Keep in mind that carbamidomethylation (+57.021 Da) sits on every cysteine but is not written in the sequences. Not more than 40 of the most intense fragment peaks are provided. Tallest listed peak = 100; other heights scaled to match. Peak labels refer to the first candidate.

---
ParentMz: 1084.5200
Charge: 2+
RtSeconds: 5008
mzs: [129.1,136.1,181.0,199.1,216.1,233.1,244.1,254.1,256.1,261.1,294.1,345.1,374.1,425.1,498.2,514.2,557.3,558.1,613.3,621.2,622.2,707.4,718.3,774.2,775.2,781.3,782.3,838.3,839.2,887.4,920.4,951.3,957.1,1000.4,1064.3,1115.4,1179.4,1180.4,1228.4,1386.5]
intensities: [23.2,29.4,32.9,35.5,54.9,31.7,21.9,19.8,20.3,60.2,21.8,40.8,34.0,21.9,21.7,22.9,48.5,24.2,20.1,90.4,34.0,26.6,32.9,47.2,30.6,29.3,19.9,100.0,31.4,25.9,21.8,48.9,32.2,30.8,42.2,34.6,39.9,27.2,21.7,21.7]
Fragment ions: 621.2 is y5 | 781.3 is y6 | 838.3 is y7 | 951.3 is y8 | 1064.3 is y9 | 1179.4 is y10 | 216.1 is b2 | 345.1 is b3 | 718.3 is b6 | 129.1 is y1-18 | 199.1 is b2-17 | 425.1 is b4-17 | 136.1 is immonium Y | 622.2 is y5 13C | 839.2 is y7 13C | 1180.4 is y10 13C
Proposed peptide: TNEPYISALDLIGCPM(ox)ETK, 99%
Modifications: oxidation on M16
Theoretical neutral mass: 2167.0177 Da
Explained intensity: 50%
Order taken from the database: T1-N2, P4-I6, S7-L9, P15-K19

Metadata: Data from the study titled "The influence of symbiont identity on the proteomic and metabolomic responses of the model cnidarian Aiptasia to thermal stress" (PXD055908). The specimen is from Exaiptasia diaphana. Experimental condition: material: host tissue fraction (symbionts removed). The protease here was trypsin. Instrument = Orbitrap Fusion Lumos; fragmentation = HCD. Fragment m/z values are accurate only to about 0.5.